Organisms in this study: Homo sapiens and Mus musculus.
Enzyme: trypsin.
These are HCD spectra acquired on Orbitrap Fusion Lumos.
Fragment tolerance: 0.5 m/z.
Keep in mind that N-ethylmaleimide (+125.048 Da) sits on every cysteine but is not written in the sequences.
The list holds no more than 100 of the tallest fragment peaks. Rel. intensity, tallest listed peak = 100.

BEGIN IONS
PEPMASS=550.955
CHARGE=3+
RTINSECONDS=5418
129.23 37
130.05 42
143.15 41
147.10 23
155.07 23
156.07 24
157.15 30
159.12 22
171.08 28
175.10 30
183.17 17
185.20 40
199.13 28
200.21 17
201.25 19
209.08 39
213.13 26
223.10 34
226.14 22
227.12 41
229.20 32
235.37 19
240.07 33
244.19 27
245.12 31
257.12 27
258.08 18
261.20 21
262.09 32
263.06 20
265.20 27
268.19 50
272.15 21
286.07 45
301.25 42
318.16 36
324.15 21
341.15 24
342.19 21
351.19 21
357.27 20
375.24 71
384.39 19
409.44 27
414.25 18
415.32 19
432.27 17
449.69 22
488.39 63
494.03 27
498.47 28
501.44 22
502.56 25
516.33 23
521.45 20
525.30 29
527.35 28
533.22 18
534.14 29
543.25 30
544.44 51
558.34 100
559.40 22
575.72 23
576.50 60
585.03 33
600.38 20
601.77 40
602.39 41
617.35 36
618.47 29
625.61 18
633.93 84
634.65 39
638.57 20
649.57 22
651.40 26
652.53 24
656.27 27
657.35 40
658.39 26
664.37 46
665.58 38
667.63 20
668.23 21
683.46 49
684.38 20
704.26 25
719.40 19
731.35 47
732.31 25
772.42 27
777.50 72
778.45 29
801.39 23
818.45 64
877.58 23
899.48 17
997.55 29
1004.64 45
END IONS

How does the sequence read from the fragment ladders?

With a charge of 3+, the precursor at m/z 550.955 amounts to 1649.843 Da as a neutral molecule.

y-ion ladder, read starting at the C-terminus, from H2O plus a proton (19.018):
y1 175.10: +156.08 = R
y2 262.09: +86.99 = S
y3 375.24: +113.15 = L/I
y4 488.39: +113.15 = L/I
y5 617.35: +128.96 = E
y6 731.35: +114.00 = N
y7 818.45: +87.10 = S
From the final y ion to the full peptide (MH+): 832.40 = a gap, left open

Here is the b series, read from the N-terminus and starting from a proton (1.007):
b2 171.08: +170.07 = possibly A + V, or G + L/I
b3 318.16: +147.08 = a mass that would fit F, or M(+15.99)
b4 415.32: +97.16 = P

Across the two ladders, b 415.32 to the complement of y 818.45: 418.09 = a gap, left open

These singly charged ions give only part of the sequence: (170.07 Da)(147.08 Da)P(418.09 Da)SNELLSR. L = Leu or Ile.

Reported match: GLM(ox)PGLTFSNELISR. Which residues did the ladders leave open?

170.07 Da is GL, whose residues add up to 170.106.
147.08 Da is M(ox), whose residues add up to 147.035.
418.09 Da is GLTF, whose residues add up to 418.222.
The peptide's calculated mass is 1649.845 Da.

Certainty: 0.99
Labelled peaks: {"a2": 143.15, "y1-H2O": 157.15, "b2": 171.08, "y1": 175.10, "y2-H2O": 244.19, "y2": 262.09, "b3": 318.16, "y3": 375.24, "b4": 415.32, "y4": 488.39, "y5-NH3": 600.38, "y5": 617.35, "y12(2+)": 667.63, "y6": 731.35, "y6+i": 732.31, "y7": 818.45}